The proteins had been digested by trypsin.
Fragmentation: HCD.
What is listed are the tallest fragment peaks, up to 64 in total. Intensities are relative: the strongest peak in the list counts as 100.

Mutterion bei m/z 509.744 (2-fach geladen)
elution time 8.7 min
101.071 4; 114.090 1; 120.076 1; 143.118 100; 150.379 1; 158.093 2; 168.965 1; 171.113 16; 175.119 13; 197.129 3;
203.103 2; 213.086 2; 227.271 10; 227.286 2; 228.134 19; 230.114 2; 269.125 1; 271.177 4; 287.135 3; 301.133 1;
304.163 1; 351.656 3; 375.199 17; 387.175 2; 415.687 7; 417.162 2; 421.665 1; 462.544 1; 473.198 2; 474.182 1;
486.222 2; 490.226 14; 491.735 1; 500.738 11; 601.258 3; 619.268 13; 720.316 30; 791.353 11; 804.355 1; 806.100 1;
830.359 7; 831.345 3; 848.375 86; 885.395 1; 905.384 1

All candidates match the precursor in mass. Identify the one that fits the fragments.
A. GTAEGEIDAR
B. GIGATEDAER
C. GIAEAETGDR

B, namely GIGATEDAER. Matches among the b and y ions: 2 for A, 10 for B and 3 for C.

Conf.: confident
Annotation: [(175.119, "y1"), (304.163, "y2"), (375.199, "y3"), (490.226, "y4"), (619.268, "y5"), (720.316, "y6"), (791.353, "y7"), (848.375, "y8"), (171.113, "b2"), (228.134, "b3"), (158.093, "y1-NH3"), (287.135, "y2-NH3"), (473.198, "y4-NH3"), (601.258, "y5-H2O"), (301.133, "y5-H2O^2"), (351.656, "y6-H2O^2"), (387.175, "y7-H2O^2"), (830.359, "y8-H2O"), (831.345, "y8-NH3"), (415.687, "y8-H2O^2"), (143.118, "a2"), (500.738, "parent-H2O^2"), (230.114, "int(GAT)"), (417.162, "int(ATED)")]